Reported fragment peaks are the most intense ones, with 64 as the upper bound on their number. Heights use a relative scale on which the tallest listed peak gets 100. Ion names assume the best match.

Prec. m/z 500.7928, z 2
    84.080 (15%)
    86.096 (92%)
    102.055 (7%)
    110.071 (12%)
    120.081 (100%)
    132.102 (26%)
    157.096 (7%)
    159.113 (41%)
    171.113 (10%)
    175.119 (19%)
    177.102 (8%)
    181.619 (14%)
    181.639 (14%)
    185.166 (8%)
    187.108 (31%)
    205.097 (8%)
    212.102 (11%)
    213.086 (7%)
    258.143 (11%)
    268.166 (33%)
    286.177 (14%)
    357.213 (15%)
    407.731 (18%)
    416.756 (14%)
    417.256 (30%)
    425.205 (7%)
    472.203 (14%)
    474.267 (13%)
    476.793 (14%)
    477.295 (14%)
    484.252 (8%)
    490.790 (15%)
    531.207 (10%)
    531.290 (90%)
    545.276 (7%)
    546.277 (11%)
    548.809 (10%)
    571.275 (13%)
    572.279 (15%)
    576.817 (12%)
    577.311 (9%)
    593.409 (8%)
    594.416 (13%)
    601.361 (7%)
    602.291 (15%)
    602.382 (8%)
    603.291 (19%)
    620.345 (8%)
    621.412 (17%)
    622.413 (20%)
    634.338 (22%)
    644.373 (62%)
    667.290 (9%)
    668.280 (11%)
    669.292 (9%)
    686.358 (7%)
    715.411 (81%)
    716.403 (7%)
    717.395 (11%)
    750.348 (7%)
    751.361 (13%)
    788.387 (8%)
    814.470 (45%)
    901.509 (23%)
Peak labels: 175.119 [y1 +R], 474.267 [y4 +GLE], 531.290 [y5 +G], 644.373 [y6 +I], 715.411 [y7 +A], 814.470 [y8 +V], 901.509 [y9 +S], 187.108 [b2 +VS], 286.177 [b3 +V], 357.213 [b4 +A], 268.166 [b3-H2O], 159.113 [a2], 171.113 [int VA], 258.143 [int SVA], 86.096 [imm(L/I)], 102.055 [imm(E)]
Peptide: VSVAIGGLER
Reliability: confident, 99%
Modifications: none; Mass error: -0.2 ppm; Matched intensity: 47%; Bond coverage: 7 of 9; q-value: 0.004; Neutral mass: 999.571 Da; Specificity: one end was not made by the enzyme; Order not shown by the fragments: G7-E9

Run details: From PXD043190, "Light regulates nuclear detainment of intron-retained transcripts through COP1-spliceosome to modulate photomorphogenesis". organism=Arabidopsis thaliana. Experimental condition: genotype: DCS1 overexpression (YFP tag); treatment: immunoprecipitation bait DCS1 (YFP tag). Protease for the digest: trypsin. The instrument was Orbitrap Fusion, and the fragmentation method was HCD.